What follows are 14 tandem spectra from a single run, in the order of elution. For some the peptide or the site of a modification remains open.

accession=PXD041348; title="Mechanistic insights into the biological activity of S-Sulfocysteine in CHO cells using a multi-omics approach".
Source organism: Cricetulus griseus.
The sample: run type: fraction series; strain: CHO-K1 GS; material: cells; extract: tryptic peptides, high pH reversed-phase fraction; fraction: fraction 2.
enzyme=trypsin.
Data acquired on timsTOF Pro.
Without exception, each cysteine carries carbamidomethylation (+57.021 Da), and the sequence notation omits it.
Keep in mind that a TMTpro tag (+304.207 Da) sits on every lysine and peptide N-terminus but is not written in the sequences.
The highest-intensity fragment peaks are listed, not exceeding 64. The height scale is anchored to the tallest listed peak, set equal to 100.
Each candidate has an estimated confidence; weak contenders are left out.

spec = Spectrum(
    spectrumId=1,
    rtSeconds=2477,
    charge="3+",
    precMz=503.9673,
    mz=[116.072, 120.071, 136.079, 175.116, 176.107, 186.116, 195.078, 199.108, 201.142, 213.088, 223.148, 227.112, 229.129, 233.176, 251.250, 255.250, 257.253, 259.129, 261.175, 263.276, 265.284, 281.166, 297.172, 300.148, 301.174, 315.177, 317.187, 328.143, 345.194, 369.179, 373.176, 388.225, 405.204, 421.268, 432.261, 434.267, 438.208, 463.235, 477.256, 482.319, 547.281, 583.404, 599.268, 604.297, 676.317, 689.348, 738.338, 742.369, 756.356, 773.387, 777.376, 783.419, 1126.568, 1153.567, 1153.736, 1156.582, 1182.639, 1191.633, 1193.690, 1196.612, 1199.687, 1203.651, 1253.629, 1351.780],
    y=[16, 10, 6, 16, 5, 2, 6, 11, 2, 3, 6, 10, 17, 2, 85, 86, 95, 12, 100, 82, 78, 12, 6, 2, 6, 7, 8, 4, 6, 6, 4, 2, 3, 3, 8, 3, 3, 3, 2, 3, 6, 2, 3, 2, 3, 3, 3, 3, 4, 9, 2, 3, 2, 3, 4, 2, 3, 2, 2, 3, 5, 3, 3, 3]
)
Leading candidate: KPETEAAR 0.90
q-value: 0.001 | Protein: WD repeat domain 5 (Wdr5, G3ID93)
Explained peaks:
y1 175.116
y3 317.187
y5 547.281
y6 676.317
y7 773.387
b3(2+) 482.319
b5 1193.690
y2-NH3 229.129
y7-NH3 756.356

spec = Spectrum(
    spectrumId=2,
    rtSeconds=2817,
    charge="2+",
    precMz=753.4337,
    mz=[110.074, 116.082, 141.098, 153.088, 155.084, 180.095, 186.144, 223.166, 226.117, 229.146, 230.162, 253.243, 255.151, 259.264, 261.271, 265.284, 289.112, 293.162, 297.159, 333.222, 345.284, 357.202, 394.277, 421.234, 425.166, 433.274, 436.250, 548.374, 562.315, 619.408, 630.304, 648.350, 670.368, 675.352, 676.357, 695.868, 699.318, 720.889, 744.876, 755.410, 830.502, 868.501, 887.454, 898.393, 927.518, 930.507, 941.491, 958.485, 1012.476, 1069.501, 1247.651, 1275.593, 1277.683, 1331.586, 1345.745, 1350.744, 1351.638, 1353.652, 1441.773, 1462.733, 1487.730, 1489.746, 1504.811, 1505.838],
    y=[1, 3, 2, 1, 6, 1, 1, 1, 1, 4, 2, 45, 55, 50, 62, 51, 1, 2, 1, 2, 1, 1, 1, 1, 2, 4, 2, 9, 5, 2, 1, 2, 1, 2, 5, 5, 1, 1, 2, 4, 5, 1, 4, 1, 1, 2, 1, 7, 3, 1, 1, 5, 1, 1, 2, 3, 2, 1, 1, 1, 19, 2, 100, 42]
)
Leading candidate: QENPNAPK 0.90
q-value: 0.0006
Explained peaks:
y2 548.374
y3 619.408
y5 830.502
b1 433.274
b2 562.315
b3 676.357
b5 887.454
b6 958.485
y6-NH3 927.518

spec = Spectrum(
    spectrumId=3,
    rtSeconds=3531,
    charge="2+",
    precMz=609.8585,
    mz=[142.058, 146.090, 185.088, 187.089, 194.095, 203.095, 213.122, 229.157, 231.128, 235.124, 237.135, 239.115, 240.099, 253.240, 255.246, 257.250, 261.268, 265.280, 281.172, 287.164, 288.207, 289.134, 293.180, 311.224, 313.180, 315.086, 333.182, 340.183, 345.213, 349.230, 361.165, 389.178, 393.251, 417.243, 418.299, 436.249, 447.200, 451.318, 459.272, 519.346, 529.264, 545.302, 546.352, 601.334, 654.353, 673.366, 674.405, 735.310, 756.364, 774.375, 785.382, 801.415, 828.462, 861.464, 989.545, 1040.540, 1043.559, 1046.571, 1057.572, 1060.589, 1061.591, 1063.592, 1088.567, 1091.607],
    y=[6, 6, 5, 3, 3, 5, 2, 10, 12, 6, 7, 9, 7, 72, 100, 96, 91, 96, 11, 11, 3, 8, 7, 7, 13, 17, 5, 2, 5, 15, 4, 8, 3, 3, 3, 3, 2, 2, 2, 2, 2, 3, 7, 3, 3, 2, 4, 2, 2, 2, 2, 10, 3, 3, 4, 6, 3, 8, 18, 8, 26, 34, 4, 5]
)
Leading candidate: LQQQELR 0.90
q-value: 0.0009
Explained peaks:
y2 288.207
y3 417.243
y4 545.302
y5 673.366
y6 801.415
b1 418.299
b2 546.352
b3 674.405
prec-NH3(2+) 601.334

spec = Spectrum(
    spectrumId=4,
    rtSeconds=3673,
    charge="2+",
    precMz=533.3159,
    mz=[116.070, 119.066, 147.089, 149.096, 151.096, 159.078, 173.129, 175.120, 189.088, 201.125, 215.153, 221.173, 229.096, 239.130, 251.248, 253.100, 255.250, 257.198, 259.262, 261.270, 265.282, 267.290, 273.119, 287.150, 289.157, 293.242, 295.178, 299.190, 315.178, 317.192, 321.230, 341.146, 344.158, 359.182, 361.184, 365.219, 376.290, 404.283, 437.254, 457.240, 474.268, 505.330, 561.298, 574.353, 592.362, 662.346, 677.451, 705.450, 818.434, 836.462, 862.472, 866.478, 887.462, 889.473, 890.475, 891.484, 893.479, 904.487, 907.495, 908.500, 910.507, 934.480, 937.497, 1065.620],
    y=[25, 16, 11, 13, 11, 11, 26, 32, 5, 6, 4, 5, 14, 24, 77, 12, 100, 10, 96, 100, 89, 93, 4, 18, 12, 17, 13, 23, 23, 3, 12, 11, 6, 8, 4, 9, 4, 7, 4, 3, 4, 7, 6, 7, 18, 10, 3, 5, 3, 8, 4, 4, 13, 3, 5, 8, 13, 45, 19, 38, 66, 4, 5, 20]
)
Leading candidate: VTSIADR 0.90
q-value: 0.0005
Explained peaks:
y1 175.120
y3 361.184
y4 474.268
y5 561.298
y6 662.346
b1 404.283
b2 505.330
b3 592.362
b4 705.450
y2-NH3 273.119
y3-NH3 344.158
y4-NH3 457.240
b3-H2O 574.353
a1 376.290
a4 677.451
prec 1065.620

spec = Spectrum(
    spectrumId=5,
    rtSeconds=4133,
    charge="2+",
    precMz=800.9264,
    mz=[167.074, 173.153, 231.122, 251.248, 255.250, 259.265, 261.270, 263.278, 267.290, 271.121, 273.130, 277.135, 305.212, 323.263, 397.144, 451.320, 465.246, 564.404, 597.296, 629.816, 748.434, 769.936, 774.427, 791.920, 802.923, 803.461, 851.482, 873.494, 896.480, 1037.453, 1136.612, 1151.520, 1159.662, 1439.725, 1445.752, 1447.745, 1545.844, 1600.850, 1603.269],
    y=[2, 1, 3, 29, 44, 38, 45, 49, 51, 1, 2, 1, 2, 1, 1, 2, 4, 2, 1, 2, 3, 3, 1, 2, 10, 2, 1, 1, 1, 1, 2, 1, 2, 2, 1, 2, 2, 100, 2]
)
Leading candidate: CPSTGDDLK 0.90
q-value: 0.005
Explained peaks:
y1 451.320
y2 564.404
y5 851.482
y8 1136.612
b1 465.246
b7 1037.453
prec-H2O(2+) 791.920
prec 1600.850
tag ion 305.212

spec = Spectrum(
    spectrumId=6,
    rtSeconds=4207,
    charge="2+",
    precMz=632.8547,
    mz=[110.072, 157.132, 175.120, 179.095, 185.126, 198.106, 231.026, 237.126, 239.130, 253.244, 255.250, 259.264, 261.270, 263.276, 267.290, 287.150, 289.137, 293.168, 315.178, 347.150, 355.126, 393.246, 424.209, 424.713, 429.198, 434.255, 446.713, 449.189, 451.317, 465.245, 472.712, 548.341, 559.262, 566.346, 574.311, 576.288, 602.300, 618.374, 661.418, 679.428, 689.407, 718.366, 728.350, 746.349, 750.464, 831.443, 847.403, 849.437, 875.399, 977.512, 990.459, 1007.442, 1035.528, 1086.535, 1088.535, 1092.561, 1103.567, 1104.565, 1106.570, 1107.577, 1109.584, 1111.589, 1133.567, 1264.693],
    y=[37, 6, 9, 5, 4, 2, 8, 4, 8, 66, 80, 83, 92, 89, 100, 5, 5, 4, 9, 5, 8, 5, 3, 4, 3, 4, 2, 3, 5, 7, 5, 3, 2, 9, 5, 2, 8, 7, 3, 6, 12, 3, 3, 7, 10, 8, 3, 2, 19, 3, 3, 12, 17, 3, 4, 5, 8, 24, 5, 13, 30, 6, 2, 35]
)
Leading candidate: ELAACQLR 0.90
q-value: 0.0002
Explained peaks:
y1 175.120
y4 576.288
y6 718.366
y7 831.443
b1 434.255
b3 618.374
b4 689.407
b5 849.437
b6 977.512
y4-NH3 559.262
a4 661.418
prec 1264.693

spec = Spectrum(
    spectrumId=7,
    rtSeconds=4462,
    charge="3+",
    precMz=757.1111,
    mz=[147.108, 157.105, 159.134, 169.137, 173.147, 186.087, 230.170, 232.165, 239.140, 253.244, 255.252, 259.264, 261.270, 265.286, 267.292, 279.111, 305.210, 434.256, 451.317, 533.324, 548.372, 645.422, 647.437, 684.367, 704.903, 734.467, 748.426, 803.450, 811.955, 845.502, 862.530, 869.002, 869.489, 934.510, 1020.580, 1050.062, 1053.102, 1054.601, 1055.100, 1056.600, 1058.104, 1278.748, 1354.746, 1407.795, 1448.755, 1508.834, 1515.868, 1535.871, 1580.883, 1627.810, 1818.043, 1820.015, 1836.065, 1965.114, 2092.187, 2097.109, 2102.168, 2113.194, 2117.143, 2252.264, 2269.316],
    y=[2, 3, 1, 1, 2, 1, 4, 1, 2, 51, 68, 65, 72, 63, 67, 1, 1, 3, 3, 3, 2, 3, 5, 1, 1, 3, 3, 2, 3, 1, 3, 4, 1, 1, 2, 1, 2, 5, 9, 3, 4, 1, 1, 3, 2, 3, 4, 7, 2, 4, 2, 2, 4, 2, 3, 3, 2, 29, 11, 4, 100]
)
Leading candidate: EVPSKEEQSPVK 0.90
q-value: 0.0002
Explained peaks:
y1 451.317
y3 647.437
y4 734.467
y5 862.530
y10(2+) 869.002
y11 1836.065
b1 434.256
b2 533.324
b6 1278.748
b7 1407.795
b9(2+) 811.955
y5-NH3 845.502
y11-H2O 1818.043
prec 2269.316

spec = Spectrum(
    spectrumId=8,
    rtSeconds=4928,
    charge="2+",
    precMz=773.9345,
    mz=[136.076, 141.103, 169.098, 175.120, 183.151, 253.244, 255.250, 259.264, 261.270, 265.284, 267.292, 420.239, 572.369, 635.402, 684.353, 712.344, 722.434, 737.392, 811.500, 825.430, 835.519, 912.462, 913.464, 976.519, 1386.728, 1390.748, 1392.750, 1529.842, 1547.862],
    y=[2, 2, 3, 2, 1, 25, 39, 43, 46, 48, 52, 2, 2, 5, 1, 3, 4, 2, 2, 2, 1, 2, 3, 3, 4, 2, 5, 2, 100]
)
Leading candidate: DYELSPSK 0.90
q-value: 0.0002 | Protein: Cathepsin D (Ctsd, G3I4W7)
Explained peaks:
y3 635.402
y4 722.434
y5 835.519
b1 420.239
b3 712.344
b4 825.430
b5 912.462
a3 684.353
Imm-Y 136.076
Likely also present: GPLPAAPPAAPER [z=2] - y1 175.120, b3 572.369, y7 737.392, b6 811.500, y10 976.519

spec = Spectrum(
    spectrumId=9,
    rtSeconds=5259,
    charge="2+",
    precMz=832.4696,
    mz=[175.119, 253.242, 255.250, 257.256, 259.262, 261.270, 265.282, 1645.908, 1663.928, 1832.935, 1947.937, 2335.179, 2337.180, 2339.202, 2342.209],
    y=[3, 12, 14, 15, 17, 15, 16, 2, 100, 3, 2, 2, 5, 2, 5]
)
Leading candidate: SQLNSQALEITR 0.60; alternatively none of these 0.40
Explained peaks:
y1 175.119
prec 1663.928

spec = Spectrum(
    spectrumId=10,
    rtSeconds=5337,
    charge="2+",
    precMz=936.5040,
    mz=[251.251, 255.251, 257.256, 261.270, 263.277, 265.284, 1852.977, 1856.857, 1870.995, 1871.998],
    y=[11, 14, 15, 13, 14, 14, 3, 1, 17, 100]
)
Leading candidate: VQEMVESNEAK 0.60; alternatively none of these 0.40
Explained peaks:
prec 1871.998

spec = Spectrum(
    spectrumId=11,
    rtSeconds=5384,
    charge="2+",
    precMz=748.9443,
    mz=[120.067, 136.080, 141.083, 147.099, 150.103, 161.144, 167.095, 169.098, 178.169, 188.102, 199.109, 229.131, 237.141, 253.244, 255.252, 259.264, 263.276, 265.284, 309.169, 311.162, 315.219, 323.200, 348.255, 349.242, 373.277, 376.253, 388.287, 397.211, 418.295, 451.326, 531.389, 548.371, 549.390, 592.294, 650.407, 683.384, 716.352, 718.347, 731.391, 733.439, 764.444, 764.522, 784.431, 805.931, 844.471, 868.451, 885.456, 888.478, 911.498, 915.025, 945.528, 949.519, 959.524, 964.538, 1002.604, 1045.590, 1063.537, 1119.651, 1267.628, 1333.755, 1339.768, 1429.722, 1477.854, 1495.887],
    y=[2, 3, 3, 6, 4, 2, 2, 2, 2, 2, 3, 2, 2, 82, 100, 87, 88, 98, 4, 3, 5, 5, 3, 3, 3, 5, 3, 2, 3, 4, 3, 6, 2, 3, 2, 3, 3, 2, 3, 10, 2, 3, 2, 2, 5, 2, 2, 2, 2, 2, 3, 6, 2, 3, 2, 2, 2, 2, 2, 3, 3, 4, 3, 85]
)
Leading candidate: LLSDSEPK 0.90
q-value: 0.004
Explained peaks:
y1 451.326
y2 548.371
y4 764.444
b1 418.295
b2 531.389
b4 733.439
b6 949.519

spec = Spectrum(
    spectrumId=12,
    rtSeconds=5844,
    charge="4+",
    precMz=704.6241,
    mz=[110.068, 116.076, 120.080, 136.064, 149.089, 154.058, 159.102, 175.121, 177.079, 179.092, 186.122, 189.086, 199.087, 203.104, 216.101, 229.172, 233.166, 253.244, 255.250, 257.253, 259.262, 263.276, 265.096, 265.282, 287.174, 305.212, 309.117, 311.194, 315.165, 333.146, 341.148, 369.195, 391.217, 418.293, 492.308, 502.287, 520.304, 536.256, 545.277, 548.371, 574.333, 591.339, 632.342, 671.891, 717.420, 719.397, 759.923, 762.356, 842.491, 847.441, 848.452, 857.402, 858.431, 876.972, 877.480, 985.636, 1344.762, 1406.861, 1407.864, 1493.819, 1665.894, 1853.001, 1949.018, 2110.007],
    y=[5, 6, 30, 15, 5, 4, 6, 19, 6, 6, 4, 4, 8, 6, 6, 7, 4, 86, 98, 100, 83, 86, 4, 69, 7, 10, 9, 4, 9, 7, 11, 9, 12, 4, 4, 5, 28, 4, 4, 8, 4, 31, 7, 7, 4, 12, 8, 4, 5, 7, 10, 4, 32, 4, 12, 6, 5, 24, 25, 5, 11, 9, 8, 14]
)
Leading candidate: SQAQENTSFLKDPEQIESR 0.99
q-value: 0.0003
Explained peaks:
y1 175.121
y5 632.342
y7 858.431
y10(2+) 759.923
y11 1665.894
y12(2+) 876.972
b2 520.304
b3 591.339
b4 719.397
b5 848.452
b2-H2O 502.287
a2 492.308
Imm-F 120.080
tag ion 305.212

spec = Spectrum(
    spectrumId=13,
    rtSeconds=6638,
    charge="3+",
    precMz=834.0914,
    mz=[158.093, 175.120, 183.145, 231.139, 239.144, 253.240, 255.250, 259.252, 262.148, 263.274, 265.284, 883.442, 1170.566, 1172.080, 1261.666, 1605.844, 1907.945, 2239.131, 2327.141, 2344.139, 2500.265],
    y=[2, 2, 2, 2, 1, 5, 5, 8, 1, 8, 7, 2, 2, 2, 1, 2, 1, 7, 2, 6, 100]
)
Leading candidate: ATDSSEPLRPYQDFVIDSR 0.60; alternatively none of these 0.40
Explained peaks:
y1 175.120
y2 262.148
y13 1605.844
b9 1261.666
b17 2239.131
y1-NH3 158.093
prec 2500.265

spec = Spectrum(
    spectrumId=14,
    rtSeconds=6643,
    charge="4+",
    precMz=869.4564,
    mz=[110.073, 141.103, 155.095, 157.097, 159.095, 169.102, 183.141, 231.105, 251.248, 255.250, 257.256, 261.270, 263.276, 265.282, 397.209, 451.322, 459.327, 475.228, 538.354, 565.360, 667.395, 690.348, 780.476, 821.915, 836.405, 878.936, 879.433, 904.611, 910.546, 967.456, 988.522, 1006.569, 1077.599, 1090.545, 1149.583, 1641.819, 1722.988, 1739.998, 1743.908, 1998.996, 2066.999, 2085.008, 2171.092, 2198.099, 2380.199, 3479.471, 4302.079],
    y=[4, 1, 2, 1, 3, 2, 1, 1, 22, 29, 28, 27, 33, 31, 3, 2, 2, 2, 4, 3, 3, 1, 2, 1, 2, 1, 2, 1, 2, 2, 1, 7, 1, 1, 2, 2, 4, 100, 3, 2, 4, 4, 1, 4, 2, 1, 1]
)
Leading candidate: SEEETSPLVTHQNPSGSLVTAPELESK 0.90
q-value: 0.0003
Explained peaks:
y1 451.322
y2 538.354
y3 667.395
y4 780.476
y6 1006.569
y7 1077.599
b6 967.456
b12(2+) 821.915
b13(2+) 878.936
b17 2085.008
b18 2198.099
b17-H2O 2066.999
b18-H2O(2+) 1090.545
b20-H2O 2380.199
Imm-H 110.073
b13(2+) M+1 879.433